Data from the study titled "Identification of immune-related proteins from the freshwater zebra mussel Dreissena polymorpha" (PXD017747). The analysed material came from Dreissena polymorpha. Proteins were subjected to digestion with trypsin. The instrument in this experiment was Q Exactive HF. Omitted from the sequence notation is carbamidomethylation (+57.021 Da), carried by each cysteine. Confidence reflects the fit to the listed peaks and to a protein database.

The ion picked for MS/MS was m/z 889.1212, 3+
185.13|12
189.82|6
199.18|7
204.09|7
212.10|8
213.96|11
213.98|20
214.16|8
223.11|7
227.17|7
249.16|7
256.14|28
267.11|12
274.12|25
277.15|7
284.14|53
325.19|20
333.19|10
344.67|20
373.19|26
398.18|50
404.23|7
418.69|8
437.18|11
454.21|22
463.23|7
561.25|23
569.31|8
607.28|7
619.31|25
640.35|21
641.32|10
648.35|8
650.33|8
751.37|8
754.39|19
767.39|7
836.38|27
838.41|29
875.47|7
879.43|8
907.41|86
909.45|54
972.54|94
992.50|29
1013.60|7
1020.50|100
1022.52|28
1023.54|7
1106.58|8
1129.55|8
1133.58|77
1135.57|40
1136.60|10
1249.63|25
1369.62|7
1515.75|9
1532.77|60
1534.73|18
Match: HEPVGVCGAIIPWNYPVQMLAWK
Estimated probability: 0.99
Next best: none
PTMs: only the fixed ones
Elemental formula: C125H185N31O30S2
Error: +2.7 ppm
Bond coverage: 13 of 22
Protein: Aldehyde dehydrogenase domain-containing protein (DPMN_137924, A0A9D4G3C8)
Residues: 141-163
Protein's organism: Dreissena polymorpha
Neutral mass: 2664.342 Da
Peak labels: internal AI = 185.13 | internal II-28 = 199.18 | internal II = 227.17 | internal PW-28 = 256.14 | b2 = 267.11 | internal PW = 284.14 | internal PVQ = 325.19 | y2 = 333.19 | internal QML = 373.19 | internal PWN = 398.18 | y3 = 404.23 | b8^2+ = 418.69 | b9^2+ = 454.21 | b4 = 463.23 | internal PWNY = 561.25 | internal PVQML = 569.31 | b6 = 619.31 | internal PVQMLA = 640.35 | y5 = 648.35 | b8 = 836.38 | b15-18^2+ = 838.41 | y7 = 875.47 | b9 = 907.41 | y8 = 972.54 | a10 = 992.50 | b10 = 1020.50 | b11 = 1133.58 | y10 = 1249.63 | y12-17 = 1515.75 | y12 = 1532.77